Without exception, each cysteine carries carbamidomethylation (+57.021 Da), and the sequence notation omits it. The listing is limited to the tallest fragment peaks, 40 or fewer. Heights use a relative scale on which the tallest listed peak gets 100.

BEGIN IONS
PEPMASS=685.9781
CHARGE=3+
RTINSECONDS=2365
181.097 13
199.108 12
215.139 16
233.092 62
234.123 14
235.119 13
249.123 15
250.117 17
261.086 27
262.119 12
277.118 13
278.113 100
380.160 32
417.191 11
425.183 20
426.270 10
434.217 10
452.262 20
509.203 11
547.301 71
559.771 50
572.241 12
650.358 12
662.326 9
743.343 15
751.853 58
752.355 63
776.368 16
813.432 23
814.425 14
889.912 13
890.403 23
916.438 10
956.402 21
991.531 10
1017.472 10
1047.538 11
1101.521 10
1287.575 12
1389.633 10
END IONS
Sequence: YNFEPTADGERNDICVR
Chance of being right: 99%
PTMs: only the fixed ones
Precursor mass error: +0.4 ppm
Share of listed intensity explained: 64%
Cleavages seen: 8 of 16
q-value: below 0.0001
Neutral mass: 2054.912 Da
Ions assigned:
278.113 → b2
547.301 → y4
752.355 → y13(2+) M+1
751.853 → y13(2+)
559.771 → y9(2+)
261.086 → b2-17
425.183 → b3
250.117 → a2
776.368 → y6
249.123 → int(FE-28)
743.343 → y13-17(2+)
234.123 → int(NF-28)
181.097 → int(PT-18)
277.118 → int(FE)
889.912 → y15(2+)
199.108 → int(PT)
1287.575 → y11-17
262.119 → int(NF)
417.191 → y3-17
434.217 → y3
662.326 → y5

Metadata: The sample under study is from Leishmania mexicana MHOM/GT/2001/U1103. Conditions of this sample: strain: MHOM/GT/2001/U1103 Cas9 T7; material: flagellar skeletons (axonemes) of promastigotes; genotype: parental (Cas9 T7); extract: detergent- and salt-insoluble flagellar skeleton fraction. Protein digestion was performed with trypsin. Fragment spectra were generated by HCD and measured on Q Exactive.